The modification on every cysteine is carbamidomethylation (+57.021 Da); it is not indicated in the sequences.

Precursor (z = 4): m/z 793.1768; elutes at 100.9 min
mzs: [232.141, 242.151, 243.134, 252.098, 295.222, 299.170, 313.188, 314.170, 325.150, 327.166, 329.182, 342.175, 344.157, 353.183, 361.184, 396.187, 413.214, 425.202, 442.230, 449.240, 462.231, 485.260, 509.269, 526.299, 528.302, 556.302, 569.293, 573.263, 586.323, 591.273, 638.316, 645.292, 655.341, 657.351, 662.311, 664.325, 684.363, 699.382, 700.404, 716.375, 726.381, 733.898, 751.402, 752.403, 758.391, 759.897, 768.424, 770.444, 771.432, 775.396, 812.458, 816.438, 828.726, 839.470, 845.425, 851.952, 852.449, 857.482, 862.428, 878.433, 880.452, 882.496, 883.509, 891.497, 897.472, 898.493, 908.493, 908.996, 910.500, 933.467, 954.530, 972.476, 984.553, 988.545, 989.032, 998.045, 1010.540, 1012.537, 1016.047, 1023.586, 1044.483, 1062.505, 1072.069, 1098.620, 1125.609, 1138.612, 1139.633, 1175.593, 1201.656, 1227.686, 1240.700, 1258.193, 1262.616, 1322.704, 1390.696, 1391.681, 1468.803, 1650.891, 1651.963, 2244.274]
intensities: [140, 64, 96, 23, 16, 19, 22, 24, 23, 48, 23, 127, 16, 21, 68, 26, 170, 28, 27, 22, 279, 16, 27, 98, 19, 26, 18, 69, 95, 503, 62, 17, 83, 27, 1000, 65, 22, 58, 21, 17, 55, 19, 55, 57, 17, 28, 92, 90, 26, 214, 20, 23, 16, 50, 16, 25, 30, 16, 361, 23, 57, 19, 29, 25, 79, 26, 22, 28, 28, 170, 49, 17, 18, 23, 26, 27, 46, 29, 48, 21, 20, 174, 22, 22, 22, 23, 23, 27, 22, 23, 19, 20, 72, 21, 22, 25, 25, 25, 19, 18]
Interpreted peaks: 232.141: y2, 242.151: internal LQ, 243.134: internal LE, 299.170: internal VQA, 313.188: internal QAL, 314.170: internal ALE, 325.150: b3-NH3, 329.182: internal LQS, 342.175: b3, 344.157: y3-NH3, 361.184: y3, 396.187: b4-NH3, 413.214: b4, 442.230: internal QALE, 462.231: y4, 485.260: internal LEIE, 509.269: b5-NH3, 526.299: b5, 573.263: y5-H2O, 591.273: y5, 638.316: b6-NH3, 655.341: b6, 662.311: y6, 751.402: b7-NH3, 752.403: b7-NH3 isotope, 759.897: y14(2+), 768.424: b7, 775.396: y7, 816.438: y15(2+), 851.952: y16(2+), 852.449: y16(2+) isotope, 862.428: y8, 897.472: b8, 908.493: y17(2+), 908.996: y17(2+) isotope, 933.467: y9, 988.545: b18-H2O(2+), 989.032: b18-NH3(2+), 1016.047: y19(2+), 1062.505: y10, 1138.612: b10, 1175.593: y11, 1262.616: y12, 1390.696: y13, 1650.891: b15
Peptide candidates:
1. NVQALEIELQSQLALKQSLEASLAETEGR at M+1, 90%
Calculated monoisotopic mass: 3167.6674 Da | Explained intensity: 74% | Source protein: Keratin, type I cytoskeletal 10 (KRT10, P13645) | Residues: 371-399 | Neutral mass: 3168.678 Da (M+1 peak)

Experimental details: Organism of origin: Homo sapiens. Peptides were generated by digestion with trypsin. Frag. method: HCD.